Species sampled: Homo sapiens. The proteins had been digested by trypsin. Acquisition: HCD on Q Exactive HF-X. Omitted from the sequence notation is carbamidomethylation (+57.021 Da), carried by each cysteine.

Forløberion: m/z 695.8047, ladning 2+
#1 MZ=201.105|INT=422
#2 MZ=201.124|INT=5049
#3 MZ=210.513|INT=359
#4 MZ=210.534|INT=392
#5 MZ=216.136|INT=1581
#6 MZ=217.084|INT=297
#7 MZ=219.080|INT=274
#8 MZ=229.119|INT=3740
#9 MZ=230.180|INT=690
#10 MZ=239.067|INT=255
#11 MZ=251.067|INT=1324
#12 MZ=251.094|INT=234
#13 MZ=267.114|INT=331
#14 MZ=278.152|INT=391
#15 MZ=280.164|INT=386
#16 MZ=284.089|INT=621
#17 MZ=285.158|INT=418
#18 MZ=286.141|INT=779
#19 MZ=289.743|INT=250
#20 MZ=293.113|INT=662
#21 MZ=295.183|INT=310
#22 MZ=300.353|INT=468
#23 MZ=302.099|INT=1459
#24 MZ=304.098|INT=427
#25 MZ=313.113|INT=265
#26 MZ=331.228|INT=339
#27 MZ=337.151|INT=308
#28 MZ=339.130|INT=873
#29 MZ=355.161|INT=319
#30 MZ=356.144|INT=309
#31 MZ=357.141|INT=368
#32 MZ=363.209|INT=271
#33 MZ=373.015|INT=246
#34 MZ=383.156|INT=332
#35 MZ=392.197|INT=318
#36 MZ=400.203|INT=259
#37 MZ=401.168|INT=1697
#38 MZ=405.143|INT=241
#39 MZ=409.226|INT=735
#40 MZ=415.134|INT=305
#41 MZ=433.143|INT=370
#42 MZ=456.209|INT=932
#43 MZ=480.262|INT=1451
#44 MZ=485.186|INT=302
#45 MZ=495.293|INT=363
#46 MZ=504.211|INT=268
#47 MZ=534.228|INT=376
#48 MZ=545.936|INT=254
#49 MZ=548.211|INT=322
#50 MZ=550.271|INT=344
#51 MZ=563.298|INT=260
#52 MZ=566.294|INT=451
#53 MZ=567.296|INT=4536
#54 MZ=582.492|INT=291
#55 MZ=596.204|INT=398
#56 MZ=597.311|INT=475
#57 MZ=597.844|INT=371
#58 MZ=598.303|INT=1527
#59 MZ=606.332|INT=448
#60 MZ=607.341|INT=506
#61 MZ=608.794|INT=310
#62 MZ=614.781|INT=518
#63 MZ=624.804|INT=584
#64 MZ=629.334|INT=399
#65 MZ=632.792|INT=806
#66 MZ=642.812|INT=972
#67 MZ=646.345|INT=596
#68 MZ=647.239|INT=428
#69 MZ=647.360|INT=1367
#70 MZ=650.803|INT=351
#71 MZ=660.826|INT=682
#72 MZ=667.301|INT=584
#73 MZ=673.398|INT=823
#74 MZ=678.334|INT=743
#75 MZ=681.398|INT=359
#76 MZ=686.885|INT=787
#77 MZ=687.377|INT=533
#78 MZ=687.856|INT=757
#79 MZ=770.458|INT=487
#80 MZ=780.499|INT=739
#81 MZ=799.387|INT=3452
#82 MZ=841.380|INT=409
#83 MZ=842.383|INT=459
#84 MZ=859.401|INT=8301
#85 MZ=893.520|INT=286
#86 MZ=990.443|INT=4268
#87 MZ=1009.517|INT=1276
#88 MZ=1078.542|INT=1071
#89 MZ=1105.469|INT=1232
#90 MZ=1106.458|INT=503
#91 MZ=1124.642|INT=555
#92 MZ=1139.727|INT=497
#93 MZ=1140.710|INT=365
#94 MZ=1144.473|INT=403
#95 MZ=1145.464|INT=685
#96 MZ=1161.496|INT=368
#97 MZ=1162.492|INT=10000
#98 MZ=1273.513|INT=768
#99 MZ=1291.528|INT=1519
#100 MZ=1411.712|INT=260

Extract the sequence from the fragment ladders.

The neutral mass of the precursor (m/z 695.8047, 2+) is 1389.595 Da.

y series | from C-terminus | start H2O + H+ (19.018):
y2 295.183: +276.165 = a gap that could be L/I + Y
y3 409.226: +114.043 = N
y4 480.262: +71.036 = A
y5 567.296: +87.034 = S
y7 859.401: +292.105 = a gap that could be E + Y
y8 990.443: +131.042 = M
y9 1105.469: +115.026 = D
y10 1162.492: +57.023 = G
y11 1291.528: +129.036 = E
Whole peptide (MH+) minus the last y ion: 99.07 = V

Here is the b series, read from the N-terminus and starting from a proton (1.007):
b2 229.119: +228.112 = a gap that could be D + L/I, or E + V, or M + P
b3 286.141: +57.022 = G
b4 401.168: +115.027 = D

The steps fix VEGDM<292.105>SAN<276.165>, where a mass stands for residues that they leave open.

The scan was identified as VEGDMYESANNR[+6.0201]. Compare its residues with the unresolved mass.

YE accounts for the 292.105 gap (calc. 292.106).
NR[+6.0201] accounts for the 276.165 gap (calc. 276.164).
Whole peptide: calculated 1389.593 Da, measured 1389.595.

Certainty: 0.99
Marked peaks: 201.124 (a2), 217.084 (int. ES), 229.119 (b2), 284.089 (int. EGD-H2O), 286.141 (b3), 293.113 (int. YE), 295.183 (y2), 302.099 (int. EGD), 304.098 (int. GDM), 383.156 (b4-H2O), 392.197 (y3-NH3), 401.168 (b4), 409.226 (y3), 433.143 (int. EGDM), 480.262 (y4), 550.271 (y5-NH3), 567.296 (y5), 678.334 (y6-H2O), 842.383 (y7-NH3), 859.401 (y7), 990.443 (y8), 1105.469 (y9), 1144.473 (y10-H2O), 1145.464 (y10-NH3), 1162.492 (y10), 1273.513 (y11-H2O), 1291.528 (y11)